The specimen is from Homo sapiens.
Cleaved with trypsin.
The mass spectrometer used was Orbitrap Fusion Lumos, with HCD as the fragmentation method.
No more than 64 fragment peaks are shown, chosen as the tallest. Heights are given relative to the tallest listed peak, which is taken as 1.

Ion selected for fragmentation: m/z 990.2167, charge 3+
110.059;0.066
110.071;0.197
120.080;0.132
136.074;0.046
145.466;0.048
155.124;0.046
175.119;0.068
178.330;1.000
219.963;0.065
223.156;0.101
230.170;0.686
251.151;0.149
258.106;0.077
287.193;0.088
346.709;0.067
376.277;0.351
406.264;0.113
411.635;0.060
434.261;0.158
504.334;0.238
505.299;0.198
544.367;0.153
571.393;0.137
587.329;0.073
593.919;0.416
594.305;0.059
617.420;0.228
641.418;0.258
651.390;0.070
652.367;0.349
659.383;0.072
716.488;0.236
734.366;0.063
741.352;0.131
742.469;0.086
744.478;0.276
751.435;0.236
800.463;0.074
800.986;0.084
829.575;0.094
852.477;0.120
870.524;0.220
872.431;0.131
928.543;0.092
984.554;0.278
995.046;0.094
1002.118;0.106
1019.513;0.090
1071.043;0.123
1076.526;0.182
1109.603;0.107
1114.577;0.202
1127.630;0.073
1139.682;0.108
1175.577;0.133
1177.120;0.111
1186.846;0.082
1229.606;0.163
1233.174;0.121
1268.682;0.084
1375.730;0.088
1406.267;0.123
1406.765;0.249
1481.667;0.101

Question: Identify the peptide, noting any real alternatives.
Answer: [+229.1629]-GFAFVTFDDHDSVDK[+229.1629]IVIQK[+229.1629]
Chance of being right: 0.99

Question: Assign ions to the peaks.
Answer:
110.071  imm. H
120.080  imm. F
230.170  tag ion
287.193  b1
376.277  y1
406.264  a2
434.261  b2
504.334  y2
505.299  b3
593.919  y6^2+
617.420  y3
652.367  b4
716.488  y4
741.352  b11^2+
744.478  y9^2+
751.435  b5
829.575  y5
852.477  b6
870.524  y11^2+
984.554  precursor-NH3^3+
1109.603  y15^2+
1114.577  b8
1186.846  y6
1229.606  b9
1233.174  b18^2+

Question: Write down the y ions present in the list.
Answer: y1, y2, y3, y4, y5, y6, y9, y11 and y15.

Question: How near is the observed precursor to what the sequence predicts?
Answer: The error is -1.1 ppm relative to the theoretical m/z of 990.2178.

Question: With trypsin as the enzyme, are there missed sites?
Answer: 1, after K15.

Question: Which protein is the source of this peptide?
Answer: Heterogeneous nuclear ribonucleoprotein A1 (HNRNPA1, P09651), residues 147 to 166; number of other genes with the same peptide: 2.